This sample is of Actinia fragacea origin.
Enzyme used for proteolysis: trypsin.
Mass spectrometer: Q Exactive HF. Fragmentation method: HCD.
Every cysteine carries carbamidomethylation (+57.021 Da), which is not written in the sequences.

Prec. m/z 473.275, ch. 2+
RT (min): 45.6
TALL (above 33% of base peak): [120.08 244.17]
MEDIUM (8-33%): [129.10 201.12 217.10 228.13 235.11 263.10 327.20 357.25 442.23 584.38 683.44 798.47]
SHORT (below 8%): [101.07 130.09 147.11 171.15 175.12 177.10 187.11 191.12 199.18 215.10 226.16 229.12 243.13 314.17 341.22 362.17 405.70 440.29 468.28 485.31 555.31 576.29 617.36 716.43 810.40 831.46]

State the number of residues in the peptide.
It has 8 residues.

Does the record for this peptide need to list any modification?
No.

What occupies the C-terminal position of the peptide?
It is lysine (K).

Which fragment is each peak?
147.11: y_1 +K
244.17: y_2 +P
357.25: y_3 +I
485.31: y_4 +Q
584.38: y_5 +V
683.44: y_6 +V
798.47: y_7 +D
263.10: b_2 +FD
362.17: b_3 +V
129.10: y_1-18
130.09: y_1-17
226.16: y_2-18
468.28: y_4-17
235.11: a_2
187.11: int(DV-28)
215.10: int(DV)
228.13: int(VQ)
314.17: int(DVV)
327.20: int(VVQ)
341.22: int(VQI)
440.29: int(VVQI)
442.23: int(DVVQ)
101.07: imm Q
120.08: imm F

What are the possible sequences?
FDVVQIPK [very strong]

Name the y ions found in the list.
y1, y2, y3, y4, y5, y6 and y7.

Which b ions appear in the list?
b2 and b3.

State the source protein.
Serine/threonine-protein kinase 25-like isoform X1 (LOC116299589, A0A6P8I6D4, Actinia tenebrosa), residues 496 to 503 (other genes whose proteins hold it: 2).